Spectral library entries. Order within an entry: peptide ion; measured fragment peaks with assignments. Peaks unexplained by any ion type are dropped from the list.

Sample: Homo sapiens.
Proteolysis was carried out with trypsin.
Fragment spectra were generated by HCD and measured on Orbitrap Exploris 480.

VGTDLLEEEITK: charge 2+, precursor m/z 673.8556
129.102	198	a2
147.113	252	y1
157.097	212	b2
217.082	112	internal TD
248.160	205	y2
258.145	172	b3
274.104	132	internal GTD
330.167	113	internal TDL
355.162	163	b4-18
361.245	132	y3
373.172	177	b4
458.261	146	a5
468.246	226	b5-18
486.257	117	b5
490.288	152	y4
615.317	201	y11-18^2
619.330	267	y5
664.852	422	prec-18^2
748.372	777	y6
861.457	999	y7
974.543	314	y8
1089.568	237	y9
1190.616	251	y10
Confidence in the match: 99%

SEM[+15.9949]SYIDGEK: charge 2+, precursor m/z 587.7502
129.102	288	y1-18
130.086	107	y1-17
136.076	124	imm Y
147.113	245	y1
189.087	983	a2
217.082	668	b2
276.156	98	y2
277.086	125	internal EM[+15.9949]
333.177	533	y3
346.107	124	b3-18
364.118	125	b3
398.136	93	internal M[+15.9949]SY
447.714	228	y8-64^2
448.203	502	y4
479.713	292	y8^2
555.752	173	prec-64^2
561.288	606	y5
724.351	473	y6
793.374	93	y7-18
811.383	999	y7
894.423	449	y8-64
940.408	166	y8-18
958.418	938	y8
Confidence in the match: 99%

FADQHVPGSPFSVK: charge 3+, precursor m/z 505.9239
120.081	999	imm F
129.102	46	y1-18
130.086	42	y1-17
147.113	66	y1
191.118	250	a2
209.140	39	internal HV-28
219.113	132	b2
237.135	57	internal HV
300.132	132	b5^2
349.667	36	b6^2
381.152	154	internal DQH
409.724	241	y8^2
452.189	113	internal ADQH
480.220	104	internal DQHV
571.262	116	a5
577.334	142	y5
599.257	293	b5
649.330	52	y12^2
649.832	60	y12^2 13C
664.366	46	y6
684.848	129	y13^2
698.325	85	b6
721.388	106	y7
800.429	58	y8-18
818.440	920	y8
917.508	71	y9
Confidence in the match: 99%